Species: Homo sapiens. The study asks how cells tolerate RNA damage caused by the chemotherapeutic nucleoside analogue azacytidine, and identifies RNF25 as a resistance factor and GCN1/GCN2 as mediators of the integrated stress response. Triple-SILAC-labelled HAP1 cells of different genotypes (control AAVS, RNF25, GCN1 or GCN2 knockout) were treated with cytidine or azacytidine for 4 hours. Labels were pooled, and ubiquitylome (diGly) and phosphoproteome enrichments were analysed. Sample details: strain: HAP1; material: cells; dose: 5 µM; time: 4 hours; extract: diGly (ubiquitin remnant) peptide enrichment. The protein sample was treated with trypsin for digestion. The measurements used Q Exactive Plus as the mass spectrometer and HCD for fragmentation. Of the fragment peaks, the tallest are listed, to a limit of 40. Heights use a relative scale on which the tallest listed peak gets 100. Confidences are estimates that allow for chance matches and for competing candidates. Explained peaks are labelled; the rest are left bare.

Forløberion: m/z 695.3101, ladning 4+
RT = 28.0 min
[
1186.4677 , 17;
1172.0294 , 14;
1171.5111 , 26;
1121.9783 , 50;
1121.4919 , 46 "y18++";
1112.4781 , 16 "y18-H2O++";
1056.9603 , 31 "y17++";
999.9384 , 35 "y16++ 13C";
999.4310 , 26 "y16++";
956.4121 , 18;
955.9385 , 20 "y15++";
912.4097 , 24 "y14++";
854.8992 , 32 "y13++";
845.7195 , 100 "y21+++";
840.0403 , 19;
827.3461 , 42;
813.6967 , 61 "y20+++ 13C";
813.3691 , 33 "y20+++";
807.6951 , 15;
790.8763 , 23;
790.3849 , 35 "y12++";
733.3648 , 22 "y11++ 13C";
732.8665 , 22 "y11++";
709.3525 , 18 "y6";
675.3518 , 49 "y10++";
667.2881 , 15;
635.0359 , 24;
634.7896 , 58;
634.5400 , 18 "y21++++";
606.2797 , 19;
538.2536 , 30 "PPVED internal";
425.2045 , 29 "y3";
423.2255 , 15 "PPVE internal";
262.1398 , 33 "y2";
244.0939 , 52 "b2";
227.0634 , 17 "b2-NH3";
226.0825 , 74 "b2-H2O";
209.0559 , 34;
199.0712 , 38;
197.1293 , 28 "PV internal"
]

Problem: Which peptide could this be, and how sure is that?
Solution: ENPPVEDSSDEDDK(+114.04)RNQGNLYDK
P(correct): 0.99
Other candidates: n/a